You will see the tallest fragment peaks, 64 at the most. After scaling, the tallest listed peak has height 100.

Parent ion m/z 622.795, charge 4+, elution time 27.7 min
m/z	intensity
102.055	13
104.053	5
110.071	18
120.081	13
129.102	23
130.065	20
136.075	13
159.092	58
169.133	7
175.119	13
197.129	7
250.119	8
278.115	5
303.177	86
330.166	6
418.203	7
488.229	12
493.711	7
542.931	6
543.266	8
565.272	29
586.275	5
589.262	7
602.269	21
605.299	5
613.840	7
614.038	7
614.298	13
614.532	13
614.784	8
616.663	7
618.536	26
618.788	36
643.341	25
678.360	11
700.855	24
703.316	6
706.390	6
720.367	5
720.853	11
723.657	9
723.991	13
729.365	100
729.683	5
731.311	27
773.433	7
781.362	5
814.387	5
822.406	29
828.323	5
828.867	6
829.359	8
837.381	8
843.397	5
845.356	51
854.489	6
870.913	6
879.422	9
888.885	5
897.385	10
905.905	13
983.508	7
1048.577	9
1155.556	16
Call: MRAENENWGDTVRNHLFDQR
Estimated probability: 99%
Runners-up: nothing close
Theoretical neutral mass: 2487.1462 Da
Explained intensity: 70%
Cleavages seen: 13 of 19
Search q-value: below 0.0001
Protein's organism: Akkermansia muciniphila
Precursor neutral mass: 2487.151 Da
Residues the ladder does not order: M1-E4, T11-N14
Fragment annotation: 102.055 -> imm E, 104.053 -> imm M, 110.071 -> imm H, 120.081 -> imm F, 159.092 -> imm W, 175.119 -> y1, 303.177 -> y2, 418.203 -> y3, 488.229 -> b4, 565.272 -> y4, 602.269 -> b5, 618.536 -> p-NH3⁴⁺, 618.788 -> p-NH3⁴⁺ isotope, 643.341 -> y10²⁺, 678.360 -> y5, 700.855 -> y11²⁺, 703.316 -> a6, 720.853 -> y12-NH3²⁺, 729.365 -> y12²⁺, 731.311 -> b6, 822.406 -> y13²⁺, 828.323 -> b7-NH3, 828.867 -> b14-NH3²⁺, 837.381 -> b14²⁺, 845.356 -> b7, 870.913 -> y14-NH3²⁺, 879.422 -> y14²⁺, 897.385 -> b15-NH3²⁺, 905.905 -> b15²⁺

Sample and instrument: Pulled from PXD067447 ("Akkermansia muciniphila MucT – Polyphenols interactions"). In terms of species, the sample is from Akkermansia muciniphila ATCC BAA-835. Experimental condition: strain: MucT (ATCC BAA-835); material: cells; medium: basal medium; treatment: vehicle control; time: 21 h. Enzyme used for proteolysis: trypsin. Mass spectrometer: Orbitrap Exploris 480. Fragmentation method: HCD.